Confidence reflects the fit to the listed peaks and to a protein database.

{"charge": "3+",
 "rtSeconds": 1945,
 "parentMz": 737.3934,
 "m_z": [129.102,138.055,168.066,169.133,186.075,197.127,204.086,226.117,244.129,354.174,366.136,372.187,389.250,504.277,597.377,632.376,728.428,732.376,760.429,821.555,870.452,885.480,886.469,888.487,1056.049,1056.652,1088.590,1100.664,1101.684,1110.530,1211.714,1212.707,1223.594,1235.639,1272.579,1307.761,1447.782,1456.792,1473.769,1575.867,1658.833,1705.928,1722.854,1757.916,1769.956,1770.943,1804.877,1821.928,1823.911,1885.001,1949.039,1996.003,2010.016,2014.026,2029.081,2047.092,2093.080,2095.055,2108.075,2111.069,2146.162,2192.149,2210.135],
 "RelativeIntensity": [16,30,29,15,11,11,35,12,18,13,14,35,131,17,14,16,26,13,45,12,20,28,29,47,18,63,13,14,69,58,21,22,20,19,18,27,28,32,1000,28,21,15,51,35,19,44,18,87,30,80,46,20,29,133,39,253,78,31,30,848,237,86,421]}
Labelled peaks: 389.250 = y3 +LRT; 504.277 = y4 +D; 632.376 = y5 +K; 760.429 = y6 +Q; 888.487 = y7 +Q; 1088.590 = y9 +SL; 1235.639 = y10 +M[+15.9949]; 1447.782 = y12 +VI; 1575.867 = y13 +K; 1769.956 = y15 +GH; 885.480 = y15²⁺; 1885.001 = y16 +D; 2014.026 = y17 +E; 2111.069 = y18 +P; 1056.049 = y18²⁺; 197.127 = b2 +VP; 1821.928 = b16; 244.129 = y4-NH3²⁺; 1996.003 = y17-H2O; 2047.092 = y18-CH4SO; 2093.080 = y18-H2O; 1757.916 = b16-CH4SO; 1804.877 = b16-NH3; 169.133 = a2; 372.187 = int QKD
Likeliest peptide: VPEDGHKVIM[+15.9949]SLQQKDLRT (confident)
Molecular formula: C94H160N28O31S
Calculated mass: 2209.1525 Da
Mass error: +2.7 ppm
Cleavages seen: 13 of 18
Protein: Calpain-6 (CAPN6, Q9Y6Q1)
Position in protein: 391-409
Taxon: Homo sapiens
Observed mass: 2209.158 Da

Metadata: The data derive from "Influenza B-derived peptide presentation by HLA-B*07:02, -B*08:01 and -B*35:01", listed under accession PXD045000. This sample is of Homo sapiens origin. Experimental condition: strain: C1R.B*07:02; material: B-lymphoblastoid cells; genotype: transfected with HLA-B*07:02; treatment: uninfected; extract: HLA class I peptides immunopurified with W6/32 antibody; fraction: pool 6. Which protease was used? None; the peptides were measured undigested. The mass spectrometer used for acquisition was Q Exactive.